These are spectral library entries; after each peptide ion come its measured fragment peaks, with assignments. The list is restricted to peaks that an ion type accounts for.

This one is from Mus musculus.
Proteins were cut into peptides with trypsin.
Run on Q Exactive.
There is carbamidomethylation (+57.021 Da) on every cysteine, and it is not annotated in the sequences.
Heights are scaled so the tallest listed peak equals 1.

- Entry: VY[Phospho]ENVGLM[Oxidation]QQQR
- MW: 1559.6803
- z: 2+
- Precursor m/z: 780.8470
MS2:
175.119:0.150 <y1>
216.042:0.241 <Imm-Y(ph)>
303.177:0.113 <y2>
343.104:0.765 <b2>
431.237:0.088 <y3>
472.146:0.268 <b3>
559.294:0.169 <y4>
586.188:0.329 <b4>
642.330:0.146 <y5-CH4SO>
685.259:0.137 <b5>
706.330:0.194 <y5>
755.414:0.114 <y6-CH4SO>
812.435:1.000 <y7-CH4SO>
876.433:0.814 <y7>
911.505:0.244 <y8-CH4SO>
975.507:0.126 <y8>
1025.546:0.219 <y9-CH4SO>
1089.549:0.142 <y9>
1154.590:0.199 <y10-CH4SO>
1218.588:0.104 <y10>
END
Confidence in the match: 99%